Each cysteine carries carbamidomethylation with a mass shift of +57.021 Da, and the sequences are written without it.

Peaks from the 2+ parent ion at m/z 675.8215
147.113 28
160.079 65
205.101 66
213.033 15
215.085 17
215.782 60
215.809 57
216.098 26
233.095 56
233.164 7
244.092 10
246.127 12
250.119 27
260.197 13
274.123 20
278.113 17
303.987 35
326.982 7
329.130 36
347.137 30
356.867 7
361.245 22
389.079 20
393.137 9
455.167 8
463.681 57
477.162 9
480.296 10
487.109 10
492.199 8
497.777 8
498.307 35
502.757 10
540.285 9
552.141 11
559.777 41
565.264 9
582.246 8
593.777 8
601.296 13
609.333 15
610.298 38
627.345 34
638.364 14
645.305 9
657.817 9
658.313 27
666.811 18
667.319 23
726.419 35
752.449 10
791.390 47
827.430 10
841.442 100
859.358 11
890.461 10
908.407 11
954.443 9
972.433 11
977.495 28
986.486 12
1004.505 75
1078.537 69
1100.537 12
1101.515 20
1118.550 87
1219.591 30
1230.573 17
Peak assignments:
ion	m/z
y7	841.442
y9	1118.550
y8	1004.505
a2	205.101
b2	233.095
y9 2+	559.777
y10 2+	610.298
b3-H2O	329.130
y6	726.419
y4	498.307
y5	627.345
b3	347.137
y10	1219.591
y1	147.113
int(NY-CO)	250.119
int(TN)	216.098
prec-H2O 2+ M+1	667.319
y3	361.245
y9-NH3	1101.515
prec-H2O 2+	666.811
int(NY)	278.113
b2-H2O	215.085
y5-H2O	609.333
y2	260.197
y10-H2O 2+	601.296
y9-H2O	1100.537
y8-H2O	986.486
y8 2+	502.757
y4-H2O	480.296
Possible sequences:
1. MTNYDVEHTIK 0.99
Precursor mass error: -0.1 ppm; Share of listed intensity explained: 55%; Cleavages seen: 10 of 10; Organism: Bos taurus; Measured neutral mass: 1349.628 Da; Residues whose order the peaks leave open: none
Likely co-fragmented peptide: LCTSVTESEVAR [z=2] - b2 274.123, y7 791.390, y8 890.461, y9 977.495, y10 1078.537

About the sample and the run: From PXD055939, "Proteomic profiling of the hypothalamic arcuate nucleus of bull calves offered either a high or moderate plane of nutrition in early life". The analysed material came from Bos taurus. Recorded for this sample: material: hypothalamic arcuate nucleus. Digestion enzyme: trypsin. Spectra were acquired by HCD fragmentation; the instrument was Q Exactive HF.